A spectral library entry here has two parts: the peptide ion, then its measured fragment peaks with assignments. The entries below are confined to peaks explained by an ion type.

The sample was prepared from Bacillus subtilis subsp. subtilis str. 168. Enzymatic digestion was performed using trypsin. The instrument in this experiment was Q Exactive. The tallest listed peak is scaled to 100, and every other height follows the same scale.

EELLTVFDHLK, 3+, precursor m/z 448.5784
> 102.056, 17.1 (a1)
> 110.072, 17.6 (imm(H))
> 120.081, 65.7 (imm(F))
> 129.102, 23.4 (y1-H2O)
> 130.087, 23.5 (y1-NH3)
> 147.113, 37.1 (y1)
> 231.099, 21.4 (a2)
> 241.082, 21.2 (b2-H2O)
> 259.094, 14.6 (b2)
> 328.225, 3.5 (internal LLT)
> 354.166, 13.3 (b3-H2O)
> 379.714, 4.3 (y6++)
> 397.256, 22.7 (y3)
> 400.161, 22.5 (internal FDH)
> 512.284, 19.1 (y4)
> 513.243, 11.3 (internal FDHL)
> 641.338, 5.5 (y5-H2O)
> 659.354, 100.0 (y5)
> 758.425, 29.5 (y6)
> 859.468, 22.2 (y7)
Confidence in the match: 99%

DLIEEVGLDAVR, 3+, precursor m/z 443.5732
> 102.056, 4.6 (imm(E))
> 143.118, 27.1 (internal GL-CO)
> 158.093, 4.9 (y1-NH3)
> 159.077, 3.2 (internal DA-CO)
> 171.113, 10.7 (internal GL)
> 175.119, 28.0 (y1)
> 187.072, 3.0 (internal DA)
> 201.124, 74.4 (a2)
> 215.140, 13.0 (internal IE-CO)
> 229.119, 34.6 (b2)
> 231.100, 3.3 (internal EE-CO)
> 241.083, 4.5 (internal EE-H2O)
> 243.134, 21.8 (internal IE)
> 257.161, 5.8 (y2-NH3)
> 259.092, 11.6 (internal EE)
> 274.188, 12.2 (y2)
> 286.139, 7.3 (internal EVG)
> 340.152, 4.4 (internal EEV-H2O)
> 342.204, 11.6 (b3)
> 345.225, 51.5 (y3)
> 358.161, 4.4 (internal EEV)
> 372.176, 11.5 (internal IEE)
> 415.183, 2.6 (internal EEVG)
> 460.252, 100.0 (y4)
> 471.246, 7.5 (b4)
> 573.336, 12.0 (y5)
> 600.288, 4.3 (b5)
> 630.360, 50.5 (y6)
> 729.425, 6.2 (y7)
> 858.465, 6.6 (y8)
> 987.511, 3.3 (y9)
Confidence in the match: 99%

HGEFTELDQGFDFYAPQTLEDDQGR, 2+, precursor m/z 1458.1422
> 110.071, 15.6 (imm(H))
> 120.081, 2.4 (imm(F))
> 167.093, 4.2 (a2)
> 175.119, 10.9 (y1)
> 195.088, 22.5 (b2)
> 232.140, 6.5 (y2)
> 306.119, 12.1 (b3-H2O)
> 324.130, 17.2 (b3)
> 360.199, 52.1 (y3)
> 471.197, 10.0 (b4)
> 475.227, 29.0 (y4)
> 554.232, 2.8 (b5-H2O)
> 572.248, 6.1 (b5)
> 590.252, 15.4 (y5)
> 683.277, 6.7 (b6-H2O)
> 701.289, 17.7 (b6)
> 719.299, 7.0 (y6)
> 786.379, 2.5 (a7)
> 814.369, 17.6 (b7)
> 832.372, 2.9 (y7)
> 911.395, 4.6 (b8-H2O)
> 929.399, 46.5 (b8)
> 933.427, 7.4 (y8)
> 1057.461, 13.0 (b9)
> 1114.474, 5.2 (b10)
> 1141.513, 4.7 (y10-NH3)
> 1158.539, 100.0 (y10)
> 1229.577, 34.7 (y11)
> 1233.562, 2.3 (a11)
> 1261.537, 2.9 (b11)
> 1376.577, 18.8 (b12)
> 1392.635, 5.3 (y12)
> 1449.634, 9.8 (precursor-NH3++)
> 1539.715, 23.8 (y13)
> 1654.750, 3.3 (y14)
Confidence in the match: 99%

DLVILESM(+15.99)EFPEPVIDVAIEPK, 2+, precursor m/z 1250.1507
> 129.102, 6.7 (y1-H2O)
> 147.113, 5.6 (y1)
> 185.165, 3.7 (internal LV-CO)
> 199.181, 4.8 (internal IL-CO)
> 201.123, 11.7 (a2)
> 213.160, 6.2 (internal LV)
> 226.155, 5.2 (y2-H2O)
> 227.103, 3.9 (internal PE)
> 227.176, 7.4 (internal IL)
> 229.118, 43.2 (b2)
> 235.074, 5.4 (internal SM(+15.99))
> 243.134, 3.6 (internal LE)
> 244.166, 39.1 (y2)
> 277.086, 3.5 (internal M(+15.99)E)
> 310.212, 4.0 (internal PVI)
> 326.243, 3.7 (internal LVI)
> 328.187, 85.1 (b3)
> 346.106, 4.6 (internal ESM(+15.99)-H2O)
> 355.198, 23.9 (y3-H2O)
> 356.217, 6.2 (internal ILE)
> 364.118, 8.8 (internal ESM(+15.99))
> 373.208, 7.9 (y3)
> 425.239, 9.8 (internal PVID)
> 441.271, 47.6 (b4)
> 455.286, 3.8 (internal VILE)
> 486.292, 6.3 (y4)
> 493.162, 4.8 (internal ESM(+15.99)E)
> 511.185, 4.5 (internal SM(+15.99)EF)
> 524.310, 5.9 (internal PVIDV)
> 536.305, 5.7 (internal PEPVI)
> 554.356, 14.0 (b5)
> 557.329, 18.0 (y5)
> 595.349, 6.5 (internal PVIDVA)
> 651.335, 7.7 (internal PEPVID)
> 656.399, 10.8 (y6)
> 683.397, 14.9 (b6)
> 770.423, 4.1 (b7)
> 771.424, 12.1 (y7)
> 884.508, 6.6 (y8)
> 917.461, 3.7 (b8)
> 1046.512, 9.9 (b9)
> 1080.635, 22.0 (y10)
> 1306.724, 100.0 (y12)
> 1453.791, 24.1 (y13)
> 1582.842, 8.4 (y14)
Confidence in the match: 99%